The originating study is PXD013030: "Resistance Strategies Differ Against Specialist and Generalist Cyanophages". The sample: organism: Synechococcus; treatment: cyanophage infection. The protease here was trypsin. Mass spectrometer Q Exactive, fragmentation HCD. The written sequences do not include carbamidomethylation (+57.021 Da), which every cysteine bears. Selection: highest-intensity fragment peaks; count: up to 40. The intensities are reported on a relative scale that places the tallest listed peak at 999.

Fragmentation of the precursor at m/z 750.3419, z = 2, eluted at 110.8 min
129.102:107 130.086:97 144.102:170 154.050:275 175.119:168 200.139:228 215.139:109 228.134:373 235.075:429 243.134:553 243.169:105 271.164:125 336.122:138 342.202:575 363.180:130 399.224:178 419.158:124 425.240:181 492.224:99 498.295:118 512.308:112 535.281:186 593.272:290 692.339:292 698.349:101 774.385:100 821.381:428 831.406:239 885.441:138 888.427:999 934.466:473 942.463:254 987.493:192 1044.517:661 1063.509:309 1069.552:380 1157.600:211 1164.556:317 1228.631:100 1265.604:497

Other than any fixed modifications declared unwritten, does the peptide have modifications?
Yes (oxidation on M2).

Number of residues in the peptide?
Its length is 13 residues.

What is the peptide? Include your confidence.
SM[Oxidation]TTELEVTEGMR [0.99]

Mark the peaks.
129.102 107 unassigned
130.086 97 unassigned
144.102 170 unassigned
154.050 275 unassigned
175.119 168 y1
200.139 228 unassigned
215.139 109 unassigned
228.134 373 unassigned
235.075 429 b2
243.134 553 unassigned
243.169 105 unassigned
271.164 125 unassigned
336.122 138 b3
342.202 575 unassigned
363.180 130 y3
399.224 178 unassigned
419.158 124 b4-H2O
425.240 181 unassigned
492.224 99 y4
498.295 118 unassigned
512.308 112 unassigned
535.281 186 unassigned
593.272 290 y5
692.339 292 y6
698.349 101 unassigned
774.385 100 unassigned
821.381 428 y7
831.406 239 unassigned
885.441 138 unassigned
888.427 999 unassigned
934.466 473 y8
942.463 254 unassigned
987.493 192 unassigned
1044.517 661 unassigned
1063.509 309 y9
1069.552 380 unassigned
1157.600 211 unassigned
1164.556 317 y10
1228.631 100 unassigned
1265.604 497 y11
Apparently also in the isolation window: IEVIGVGGGGSNAVNR, 2+, precursor 749.90. Ions: 243.134 b2, 342.202 b3, 512.308 b5, 774.385 y8, 831.406 y9, 888.427 y10, 987.493 y11, 1044.517 y12, 1157.600 y13